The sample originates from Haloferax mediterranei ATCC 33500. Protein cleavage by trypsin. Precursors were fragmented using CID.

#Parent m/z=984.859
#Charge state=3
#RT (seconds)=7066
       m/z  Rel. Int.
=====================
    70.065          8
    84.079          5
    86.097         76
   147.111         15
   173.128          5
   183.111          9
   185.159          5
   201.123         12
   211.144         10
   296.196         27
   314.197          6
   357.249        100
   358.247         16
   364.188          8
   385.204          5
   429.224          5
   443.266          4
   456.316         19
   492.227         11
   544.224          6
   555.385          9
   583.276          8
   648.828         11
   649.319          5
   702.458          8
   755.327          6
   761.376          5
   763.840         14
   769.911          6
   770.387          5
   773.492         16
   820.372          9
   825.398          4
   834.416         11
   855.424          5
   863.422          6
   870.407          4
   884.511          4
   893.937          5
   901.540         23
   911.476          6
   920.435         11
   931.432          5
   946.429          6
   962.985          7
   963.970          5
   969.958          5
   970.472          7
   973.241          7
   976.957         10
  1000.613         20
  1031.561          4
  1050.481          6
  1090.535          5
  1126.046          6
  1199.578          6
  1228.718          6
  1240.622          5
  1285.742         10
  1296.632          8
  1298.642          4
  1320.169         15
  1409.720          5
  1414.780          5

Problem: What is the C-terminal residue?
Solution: Residue: lysine (K).

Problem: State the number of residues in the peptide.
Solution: 27 residues in total.

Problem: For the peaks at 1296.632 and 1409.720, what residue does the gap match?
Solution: Observed difference: 113.088. Matching residue: leucine or isoleucine (L/I). Residue mass: 113.084.

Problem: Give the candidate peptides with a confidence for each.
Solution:
1. ISIPDAERDALDIEEGDLVQAFVVPIK: almost certain, 99%

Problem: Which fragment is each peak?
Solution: y3 = 357.25, imm. L/I = 86.10, b3-H2O = 296.20, y8 = 901.54, y9 = 1000.61, y4 = 456.32, y7 = 773.49, y1 = 147.11, y24(2+) = 1320.17, b2 = 201.12, b17(2+) = 920.44, b15(2+) = 834.42, b12(2+) = 648.83, internal IP = 211.14, y12 = 1285.74, b18(2+) = 976.96, b2-H2O = 183.11, y5 = 555.39, y6 = 702.46, b12 = 1296.63, imm. P = 70.07, y11 = 1228.72, b21(2+) = 1126.05, b22(2+) = 1199.58, b20(2+) = 1090.54, b23-NH3(2+) = 1240.62, b14-NH3(2+) = 761.38, a2 = 173.13, y13 = 1414.78, b13 = 1409.72, imm. K-NH3 = 84.08, internal GDLV = 385.20, b24(2+) = 1298.64, b15-H2O(2+) = 825.40, y8-NH3 = 884.51, internal FVVP = 443.27

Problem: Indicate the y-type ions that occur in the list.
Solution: y1, y3, y4, y5, y6, y7, y8, y9, y11, y12, y13 and y24.

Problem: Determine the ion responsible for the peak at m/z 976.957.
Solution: The peak at m/z 976.957 comes from b18(2+), that is, the first 18 residues (ISIPDAERDALDIEEGDL), charge 2+.

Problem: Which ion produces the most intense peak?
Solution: What appears at m/z 357.249 is y3, namely the last 3 residues (PIK), charge 1+.

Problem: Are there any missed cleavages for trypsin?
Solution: Total missed: 1 (after R8).